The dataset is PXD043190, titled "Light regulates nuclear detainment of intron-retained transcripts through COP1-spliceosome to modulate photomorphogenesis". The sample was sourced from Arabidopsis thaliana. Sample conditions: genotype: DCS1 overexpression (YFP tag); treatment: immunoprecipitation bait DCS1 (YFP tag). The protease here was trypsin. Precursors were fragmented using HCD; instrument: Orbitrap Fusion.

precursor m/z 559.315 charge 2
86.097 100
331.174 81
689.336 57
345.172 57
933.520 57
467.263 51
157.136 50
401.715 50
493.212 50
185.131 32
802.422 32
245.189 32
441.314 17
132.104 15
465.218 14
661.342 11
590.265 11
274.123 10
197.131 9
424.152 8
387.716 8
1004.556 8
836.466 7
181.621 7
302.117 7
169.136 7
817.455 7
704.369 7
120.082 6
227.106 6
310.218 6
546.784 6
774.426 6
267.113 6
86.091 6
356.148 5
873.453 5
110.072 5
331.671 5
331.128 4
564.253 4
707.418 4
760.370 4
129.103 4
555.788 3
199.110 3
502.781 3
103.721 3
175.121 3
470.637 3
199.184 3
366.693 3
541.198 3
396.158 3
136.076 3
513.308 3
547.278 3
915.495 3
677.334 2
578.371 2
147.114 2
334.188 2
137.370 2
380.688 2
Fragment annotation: 132.10 -> y1+ +L, 245.19 -> y2+ +L, 441.31 -> y4+ +PV, 578.37 -> y5+ +H, 707.42 -> y6+ +E, 836.47 -> y7+ +E, 933.52 -> y8+ +P, 467.26 -> y8++, 1004.56 -> y9+ +A, 502.78 -> y9++, 185.13 -> b2+ +IA, 677.33 -> b6+, 873.45 -> b8+ +PV, 157.14 -> a2+, 169.14 -> int PV-CO, 197.13 -> int PV, 199.11 -> int PE-CO, 227.11 -> int PE, 267.11 -> int EH, 310.22 -> int PVL, 356.15 -> int PEE, 396.16 -> int EEH, 493.21 -> int PEEH, 590.27 -> int PEEHP, 689.34 -> int PEEHPV, 86.10 -> imm. L/I, 110.07 -> imm. H
Candidates: {"IAPEEHPVLL": 0.99}
Modified residues: none
Elemental formula: C52H84N12O15
Matched intensity: 59%
Bonds covered: 8 of 9
Residues whose order the peaks leave open: P7-V8